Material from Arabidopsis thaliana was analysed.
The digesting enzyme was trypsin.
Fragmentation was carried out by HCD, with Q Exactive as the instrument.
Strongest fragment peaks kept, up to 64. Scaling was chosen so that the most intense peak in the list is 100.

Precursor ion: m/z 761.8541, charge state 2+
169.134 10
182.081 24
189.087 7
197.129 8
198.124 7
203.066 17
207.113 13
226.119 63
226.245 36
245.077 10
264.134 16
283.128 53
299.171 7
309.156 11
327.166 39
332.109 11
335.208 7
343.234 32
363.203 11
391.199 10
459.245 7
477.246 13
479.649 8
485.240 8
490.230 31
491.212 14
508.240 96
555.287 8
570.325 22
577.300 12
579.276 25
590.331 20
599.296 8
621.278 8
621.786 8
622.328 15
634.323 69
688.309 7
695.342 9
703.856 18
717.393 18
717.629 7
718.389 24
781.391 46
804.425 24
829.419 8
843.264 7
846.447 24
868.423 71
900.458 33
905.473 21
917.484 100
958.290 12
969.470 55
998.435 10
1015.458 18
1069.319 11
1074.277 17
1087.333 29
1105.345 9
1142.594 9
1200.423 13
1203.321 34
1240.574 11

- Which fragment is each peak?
  182.081 = y1 +Y; 283.128 = y2 +T; 508.240 = y4 +PQ; 579.276 = y5 +A; 688.309 = b6; 1015.458 = b9 +QQA; 1240.574 = b11 +PQ; 490.230 = y4-H2O; 491.212 = y4-NH3; 264.134 = b3-H3PO4; 363.203 = b4-H3PO4; 477.246 = b5-H3PO4; 590.331 = b6-H3PO4; 718.389 = b7-H3PO4; 846.447 = b8-H3PO4; 917.484 = b9-H3PO4; 998.435 = b9-NH3; 1142.594 = b11-H3PO4; 309.156 = internal PQT-H2O; 327.166 = internal PQT

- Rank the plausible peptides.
  S[+79.9663]PPVNLQQAPQTY (prob. 99%)

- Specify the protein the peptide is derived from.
  Probable ADP-ribosylation factor GTPase-activating protein AGD14 (AGD14, Q8RXE7), residues 352 to 364; it is shared, with other genes numbering 5.